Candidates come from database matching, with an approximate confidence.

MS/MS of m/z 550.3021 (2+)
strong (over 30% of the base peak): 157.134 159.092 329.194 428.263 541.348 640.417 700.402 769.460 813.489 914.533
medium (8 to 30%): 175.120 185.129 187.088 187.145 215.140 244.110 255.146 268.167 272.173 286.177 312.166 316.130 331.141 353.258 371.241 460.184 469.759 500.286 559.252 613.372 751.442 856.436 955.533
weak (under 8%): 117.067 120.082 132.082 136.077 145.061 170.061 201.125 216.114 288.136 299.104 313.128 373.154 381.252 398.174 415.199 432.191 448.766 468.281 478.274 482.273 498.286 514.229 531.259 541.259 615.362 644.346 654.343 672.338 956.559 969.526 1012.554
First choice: SGWEVLVGPR
P(correct): 99%
Chemical formula: C50H78N14O14
Calculated mass: 1098.5822 Da
Precursor error: +6.8 ppm
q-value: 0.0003
Observed mass: 1098.590 Da
Cleavage: one end was not made by the enzyme
Stretches of unproven order: none
Fragment matches: 117.07 a2+ | 145.06 b2+ | 159.09 imm. W | 175.12 y1+ | 216.11 int GW-CO | 244.11 int GW | 255.15 y2-NH3+ | 272.17 y2+ | 288.14 int WE-CO | 312.17 y3-NH3+ | 313.13 b3-H2O+ | 316.13 int WE | 329.19 y3+ | 331.14 b3+ | 373.15 int GWE | 415.20 int WEV | 428.26 y4+ | 432.19 a4+ | 460.18 b4+ | 469.76 y8-NH3++ | 478.27 y8++ | 531.26 a5+ | 541.35 y5+ | 559.25 b5+ | 640.42 y6+ | 644.35 a6+ | 672.34 b6+ | 751.44 y7-H2O+ | 769.46 y7+ | 955.53 y8+ | 1012.55 y9+

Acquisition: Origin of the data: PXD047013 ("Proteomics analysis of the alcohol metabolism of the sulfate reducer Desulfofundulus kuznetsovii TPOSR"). The material is from Desulfofundulus sp. TPOSR. The sample: strain: TPOSR (DSM 110707); genome: GCF_011393055.1; material: cells; treatment: lactate (20 mM) as electron donor; time: mid-exponential phase. Digestion protease: trypsin. Setup: Orbitrap Exploris 480, HCD.